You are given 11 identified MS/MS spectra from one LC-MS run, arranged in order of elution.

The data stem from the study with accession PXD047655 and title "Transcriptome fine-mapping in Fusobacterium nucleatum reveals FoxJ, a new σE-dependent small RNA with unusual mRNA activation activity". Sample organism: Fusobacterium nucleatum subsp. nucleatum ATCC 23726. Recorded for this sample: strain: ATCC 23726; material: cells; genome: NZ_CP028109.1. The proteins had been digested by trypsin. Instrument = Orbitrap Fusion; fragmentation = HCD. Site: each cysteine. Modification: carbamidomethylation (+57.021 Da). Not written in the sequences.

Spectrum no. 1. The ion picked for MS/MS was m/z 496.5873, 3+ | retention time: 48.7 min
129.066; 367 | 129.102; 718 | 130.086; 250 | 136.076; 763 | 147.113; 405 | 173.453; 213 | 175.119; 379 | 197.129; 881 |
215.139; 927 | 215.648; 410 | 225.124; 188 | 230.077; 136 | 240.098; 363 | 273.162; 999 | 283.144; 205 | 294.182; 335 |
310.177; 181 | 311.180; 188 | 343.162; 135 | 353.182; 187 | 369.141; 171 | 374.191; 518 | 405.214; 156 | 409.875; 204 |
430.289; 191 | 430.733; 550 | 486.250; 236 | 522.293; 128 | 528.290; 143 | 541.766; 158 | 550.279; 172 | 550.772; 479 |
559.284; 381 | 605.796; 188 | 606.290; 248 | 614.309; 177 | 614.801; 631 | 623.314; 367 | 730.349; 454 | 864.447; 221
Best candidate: EIQQEISDDRVR (prob. 99%)
Mass error: +1.7 ppm
Neutral mass: 1486.740 Da
Order not shown by the fragments: E1-I2, Q4-E5, S7-D8, R10-V11
Assignments: y1 175.119, y3 430.289, y3 2+ 215.648, y4 2+ 273.162, y6 2+ 374.191, y7 2+ 430.733, y9 2+ 559.284, y10 2+ 623.314, y4-NH3 528.290, y6-NH3 730.349, y8-H2O 2+ 486.250, y9-H2O 2+ 550.279, y9-NH3 2+ 550.772, y10-H2O 2+ 614.309, y10-NH3 2+ 614.801, b2-H2O 225.124, b3-H2O 353.182, a2 215.139

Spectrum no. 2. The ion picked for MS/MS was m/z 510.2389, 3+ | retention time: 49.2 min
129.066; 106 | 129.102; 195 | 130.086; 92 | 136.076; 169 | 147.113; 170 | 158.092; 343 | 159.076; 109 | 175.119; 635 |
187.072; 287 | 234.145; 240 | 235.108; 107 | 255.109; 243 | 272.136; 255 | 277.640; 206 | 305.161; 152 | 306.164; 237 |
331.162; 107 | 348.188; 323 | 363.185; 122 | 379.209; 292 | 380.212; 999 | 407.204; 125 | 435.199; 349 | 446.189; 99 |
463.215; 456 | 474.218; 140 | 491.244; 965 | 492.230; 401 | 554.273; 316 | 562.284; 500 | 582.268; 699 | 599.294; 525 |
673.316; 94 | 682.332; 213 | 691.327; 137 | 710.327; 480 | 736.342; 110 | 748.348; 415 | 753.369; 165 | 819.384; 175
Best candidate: DRYFQAGEVDNSK (prob. 99%)
Mass error: -0.3 ppm
Neutral mass: 1527.695 Da
Order not shown by the fragments: D1-R2
Assignments: y1 147.113, y2 234.145, y3 348.188, y4 463.215, y5 562.284, y6 691.327, y7 748.348, y8 819.384, b2 272.136, b3 435.199, b4 582.268, b5 710.327, y1-H2O 129.102, y1-NH3 130.086, y3-NH3 331.162, y4-NH3 446.189, y6-H2O 673.316, b2-NH3 255.109, a3 407.204, a4 554.273, a5 682.332, AG internal 129.066, GE-CO internal 159.076, GE internal 187.072, imm(Y) 136.076

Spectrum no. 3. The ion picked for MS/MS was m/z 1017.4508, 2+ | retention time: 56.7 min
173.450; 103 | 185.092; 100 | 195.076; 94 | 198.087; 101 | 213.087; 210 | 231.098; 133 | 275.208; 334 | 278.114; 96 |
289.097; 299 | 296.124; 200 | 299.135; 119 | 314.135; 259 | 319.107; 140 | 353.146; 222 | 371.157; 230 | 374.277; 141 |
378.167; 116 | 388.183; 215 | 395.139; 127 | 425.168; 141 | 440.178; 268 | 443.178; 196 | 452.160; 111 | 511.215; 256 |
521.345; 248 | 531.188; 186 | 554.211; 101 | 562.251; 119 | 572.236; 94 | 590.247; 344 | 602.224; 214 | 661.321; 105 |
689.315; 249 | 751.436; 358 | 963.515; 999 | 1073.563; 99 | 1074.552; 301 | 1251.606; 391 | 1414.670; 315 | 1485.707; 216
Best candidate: ETTGCAYCQPDTEFVKK (prob. 99%)
Mass error: +0.0 ppm
Neutral mass: 2032.887 Da
Order not shown by the fragments: E1-T2, T3-C5, C8-Q9, P10-D11, T12-E13
Assignments: y2 275.208, y3 374.277, y4 521.345, y6 751.436, y8 963.515, y10 1251.606, y11 1414.670, y12 1485.707, b2 231.098, y9-H2O 1073.563, y9-NH3 1074.552, b2-H2O 213.087, b3-H2O 314.135, b4-H2O 371.157, b5-H2O 531.188, b6-H2O 602.224, CQ internal 289.097, TGC internal 319.107, TEF internal 378.167, CAY internal 395.139, PDTE internal 443.178, YCQ internal 452.160, PDTEF internal 590.247, PDTEFV internal 689.315

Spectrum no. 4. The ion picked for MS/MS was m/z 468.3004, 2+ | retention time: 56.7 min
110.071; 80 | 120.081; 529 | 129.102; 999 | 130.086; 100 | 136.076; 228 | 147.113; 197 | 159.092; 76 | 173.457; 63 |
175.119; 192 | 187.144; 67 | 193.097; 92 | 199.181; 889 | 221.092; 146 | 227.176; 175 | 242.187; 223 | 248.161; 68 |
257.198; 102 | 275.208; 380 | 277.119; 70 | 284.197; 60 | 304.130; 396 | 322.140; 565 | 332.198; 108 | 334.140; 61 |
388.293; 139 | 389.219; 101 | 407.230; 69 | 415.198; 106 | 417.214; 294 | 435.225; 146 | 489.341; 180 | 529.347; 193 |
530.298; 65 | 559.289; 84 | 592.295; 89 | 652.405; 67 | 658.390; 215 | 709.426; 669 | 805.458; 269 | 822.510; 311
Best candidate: ILGYTLKK (prob. 99%)
Mass error: +1.2 ppm
Neutral mass: 934.586 Da
Order not shown by the fragments: none
Assignments: y1 147.113, y2 275.208, y3 388.293, y4 489.341, y5 652.405, y6 709.426, y7 822.510, b2 227.176, b3 284.197, y1-H2O 129.102, y1-NH3 130.086, y2-H2O 257.198, b5-H2O 530.298, a2 199.181, GYT-H2O internal 304.130, GYT internal 322.140, LGYT internal 435.225, imm(Y) 136.076

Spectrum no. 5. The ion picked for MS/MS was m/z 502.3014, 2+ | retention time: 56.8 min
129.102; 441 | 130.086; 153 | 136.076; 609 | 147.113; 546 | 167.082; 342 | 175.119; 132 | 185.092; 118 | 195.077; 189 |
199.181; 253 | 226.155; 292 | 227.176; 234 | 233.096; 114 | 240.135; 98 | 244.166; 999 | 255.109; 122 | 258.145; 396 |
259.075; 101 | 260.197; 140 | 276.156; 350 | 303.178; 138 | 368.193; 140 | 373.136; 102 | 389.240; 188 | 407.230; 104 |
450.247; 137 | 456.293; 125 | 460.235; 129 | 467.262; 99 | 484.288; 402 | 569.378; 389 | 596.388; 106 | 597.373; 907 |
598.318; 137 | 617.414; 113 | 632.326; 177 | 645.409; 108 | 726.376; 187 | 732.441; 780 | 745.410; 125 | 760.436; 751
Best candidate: DRLVIYPK (prob. 98%)
Mass error: +2.0 ppm
Neutral mass: 1002.588 Da
Order not shown by the fragments: D1-V4
Assignments: y1 147.113, y2 244.166, y3 407.230, b4 484.288, b5 597.373, b6 760.436, y1-H2O 129.102, y1-NH3 130.086, y2-H2O 226.155, b2-NH3 255.109, b3-NH3 368.193, b4-NH3 467.262, a4 456.293, a5 569.378, a6 732.441, imm(Y) 136.076

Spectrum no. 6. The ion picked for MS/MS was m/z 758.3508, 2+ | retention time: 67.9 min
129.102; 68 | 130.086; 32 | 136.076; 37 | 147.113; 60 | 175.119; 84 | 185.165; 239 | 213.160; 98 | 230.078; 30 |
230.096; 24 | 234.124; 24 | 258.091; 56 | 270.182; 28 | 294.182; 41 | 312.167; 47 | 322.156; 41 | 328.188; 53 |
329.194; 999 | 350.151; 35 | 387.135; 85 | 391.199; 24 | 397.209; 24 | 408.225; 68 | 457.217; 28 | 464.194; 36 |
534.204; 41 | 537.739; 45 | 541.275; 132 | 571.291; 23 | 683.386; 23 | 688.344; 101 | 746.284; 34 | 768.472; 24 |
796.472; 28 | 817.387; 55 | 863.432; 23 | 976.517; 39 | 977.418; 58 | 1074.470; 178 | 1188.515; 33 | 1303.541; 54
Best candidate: VIDNPCEFPDPGR (prob. 99%)
Mass error: +3.1 ppm
Neutral mass: 1514.687 Da
Order not shown by the fragments: V1-I2, P9-D10, P11-G12
Assignments: y1 175.119, y3 329.194, y5 541.275, y6 688.344, y7 817.387, y8 977.418, y9 1074.470, y9 2+ 537.739, y10 1188.515, y11 1303.541, b2 213.160, b3 328.188, y3-NH3 312.167, a2 185.165, DN internal 230.078, PC-CO internal 230.096, PC internal 258.091, PCE internal 387.135, PCEF internal 534.204, PCEFPD internal 746.284

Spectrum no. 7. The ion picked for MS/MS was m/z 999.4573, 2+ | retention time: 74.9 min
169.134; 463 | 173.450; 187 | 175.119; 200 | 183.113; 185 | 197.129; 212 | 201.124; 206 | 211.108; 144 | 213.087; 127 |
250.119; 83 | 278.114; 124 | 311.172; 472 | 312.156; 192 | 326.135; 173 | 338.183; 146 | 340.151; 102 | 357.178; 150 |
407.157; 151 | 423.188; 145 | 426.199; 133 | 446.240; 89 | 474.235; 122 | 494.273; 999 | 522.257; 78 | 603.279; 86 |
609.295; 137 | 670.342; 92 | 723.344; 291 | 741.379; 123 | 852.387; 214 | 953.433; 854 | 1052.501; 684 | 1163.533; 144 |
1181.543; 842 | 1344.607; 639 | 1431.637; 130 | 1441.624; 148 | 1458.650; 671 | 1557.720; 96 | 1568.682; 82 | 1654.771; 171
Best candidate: EVDPVNYEVTENDGVYR (prob. 99%)
Mass error: -0.7 ppm
Neutral mass: 1996.900 Da
Order not shown by the fragments: E1-D3, G14-V15
Assignments: y1 175.119, y2 338.183, y4 494.273, y5 609.295, y6 723.344, y7 852.387, y8 953.433, y9 1052.501, y10 1181.543, y11 1344.607, y12 1458.650, y13 1557.720, y14 1654.771, y10-H2O 1163.533, y12-NH3 1441.624, b2-H2O 211.108, b3-H2O 326.135, b4-H2O 423.188, b5-H2O 522.257, a2 201.124, PV-CO internal 169.134, PV internal 197.129, DP internal 213.087, NY-CO internal 250.119, NY internal 278.114, PVN internal 311.172, VDP internal 312.156, NYE internal 407.157, DPVN internal 426.199, PVNY internal 474.235, PVNYE internal 603.279

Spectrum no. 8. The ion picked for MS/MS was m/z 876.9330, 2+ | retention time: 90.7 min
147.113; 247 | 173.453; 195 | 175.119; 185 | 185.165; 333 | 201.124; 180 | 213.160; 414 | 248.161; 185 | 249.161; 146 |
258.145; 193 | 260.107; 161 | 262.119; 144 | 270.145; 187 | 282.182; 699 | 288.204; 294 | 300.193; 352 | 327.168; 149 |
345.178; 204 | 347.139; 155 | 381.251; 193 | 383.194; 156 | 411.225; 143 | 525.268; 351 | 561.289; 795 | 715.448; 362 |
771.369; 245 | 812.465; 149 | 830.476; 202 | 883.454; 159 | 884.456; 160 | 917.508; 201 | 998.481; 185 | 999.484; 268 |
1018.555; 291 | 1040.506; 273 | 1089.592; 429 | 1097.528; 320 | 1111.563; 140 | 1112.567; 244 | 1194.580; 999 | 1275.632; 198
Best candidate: VLSVCPGPTASNFFEK (prob. 90%)
Mass error: -2.2 ppm
Neutral mass: 1751.851 Da
Order not shown by the fragments: V1-L2, V4-C5, P8-A10, S11-E15
Assignments: y1 147.113, y6 771.369, y9 1040.506, y10 1097.528, y11 1194.580, b2 213.160, b3 300.193, y2-H2O 258.145, b3-H2O 282.182, b4-H2O 381.251, a2 185.165, PTA internal 270.145, GPTA internal 327.168, SVC internal 347.139

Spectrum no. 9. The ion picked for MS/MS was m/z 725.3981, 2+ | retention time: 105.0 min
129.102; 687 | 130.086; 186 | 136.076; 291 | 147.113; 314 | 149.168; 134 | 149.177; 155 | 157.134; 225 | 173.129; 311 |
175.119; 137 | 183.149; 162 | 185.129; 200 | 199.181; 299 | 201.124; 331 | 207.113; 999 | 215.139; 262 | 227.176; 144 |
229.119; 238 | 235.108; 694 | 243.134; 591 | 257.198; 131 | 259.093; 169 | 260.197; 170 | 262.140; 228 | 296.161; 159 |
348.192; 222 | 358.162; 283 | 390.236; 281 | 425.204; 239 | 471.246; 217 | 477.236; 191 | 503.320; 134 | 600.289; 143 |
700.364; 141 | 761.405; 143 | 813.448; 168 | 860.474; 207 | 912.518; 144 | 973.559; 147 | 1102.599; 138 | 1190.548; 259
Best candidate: SFIEIVEEIKKD (prob. 99%)
Mass error: +3.7 ppm
Neutral mass: 1448.782 Da
Order not shown by the fragments: S1-F2, K11-D12
Assignments: y2 262.140, y3 390.236, y4 503.320, y6 761.405, y7 860.474, y8 973.559, y9 1102.599, b2 235.108, b3 348.192, b4 477.236, a2 207.113, VEE internal 358.162, EIVE internal 471.246

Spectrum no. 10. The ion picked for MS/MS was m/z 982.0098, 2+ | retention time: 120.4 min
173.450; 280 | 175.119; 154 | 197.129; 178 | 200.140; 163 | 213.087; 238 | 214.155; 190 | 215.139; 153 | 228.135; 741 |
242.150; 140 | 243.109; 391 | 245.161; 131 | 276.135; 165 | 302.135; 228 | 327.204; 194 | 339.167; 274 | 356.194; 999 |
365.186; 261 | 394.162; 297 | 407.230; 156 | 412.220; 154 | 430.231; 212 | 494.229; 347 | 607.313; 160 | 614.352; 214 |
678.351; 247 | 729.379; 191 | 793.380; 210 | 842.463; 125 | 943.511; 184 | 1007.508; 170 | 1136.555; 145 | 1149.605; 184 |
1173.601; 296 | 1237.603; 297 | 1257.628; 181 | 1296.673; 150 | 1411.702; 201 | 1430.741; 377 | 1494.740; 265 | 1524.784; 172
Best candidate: LNQIGSLTETLDAIEM[Oxidation]AK (prob. 99%)
Mass error: +3.6 ppm
Neutral mass: 1962.005 Da
Order not shown by the fragments: L1-N2, G5-L7, T10-L11, M16-K18
Assignments: y3 365.186, y4 494.229, y5 607.313, y6 678.351, y7 793.380, y9 1007.508, y10 1136.555, y11 1237.603, y14 1494.740, b2 228.135, b3 356.194, y4-CH4SO 430.231, y6-CH4SO 614.352, y7-CH4SO 729.379, y8-CH4SO 842.463, y9-CH4SO 943.511, y11-CH4SO 1173.601, y14-CH4SO 1430.741, b3-NH3 339.167, a2 200.140, LT-H2O internal 197.129, QI-CO internal 214.155, LT internal 215.139, QI internal 242.150, NQ internal 243.109

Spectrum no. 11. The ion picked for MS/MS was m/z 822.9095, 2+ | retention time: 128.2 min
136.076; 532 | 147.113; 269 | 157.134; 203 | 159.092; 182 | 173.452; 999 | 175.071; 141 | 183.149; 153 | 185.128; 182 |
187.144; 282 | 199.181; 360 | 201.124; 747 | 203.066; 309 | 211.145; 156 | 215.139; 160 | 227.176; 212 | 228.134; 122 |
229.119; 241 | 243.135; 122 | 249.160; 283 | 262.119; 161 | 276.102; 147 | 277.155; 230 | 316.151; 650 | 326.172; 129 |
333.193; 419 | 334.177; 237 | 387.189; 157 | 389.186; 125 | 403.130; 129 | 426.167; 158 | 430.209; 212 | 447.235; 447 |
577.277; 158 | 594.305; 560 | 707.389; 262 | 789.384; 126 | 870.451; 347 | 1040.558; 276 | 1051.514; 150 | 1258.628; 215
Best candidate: SDLASMGIYIFNWK (prob. 99%)
Mass error: +1.6 ppm
Neutral mass: 1643.804 Da
Order not shown by the fragments: S1-D2, S5-M6, G7-I8
Assignments: y1 147.113, y2 333.193, y3 447.235, y4 594.305, y5 707.389, y6 870.451, y8 1040.558, y10 1258.628, b2 203.066, b3 316.151, b4 387.189, b10 1051.514, y3-NH3 430.209, y4-NH3 577.277, a2 175.071, LA-CO internal 157.134, LA internal 185.128, DL-CO internal 201.124, DL internal 229.119, IY-CO internal 249.160, FN internal 262.119, SMG internal 276.102, IY internal 277.155, GIY internal 334.177, SMGI internal 389.186, imm(Y) 136.076, imm(W) 159.092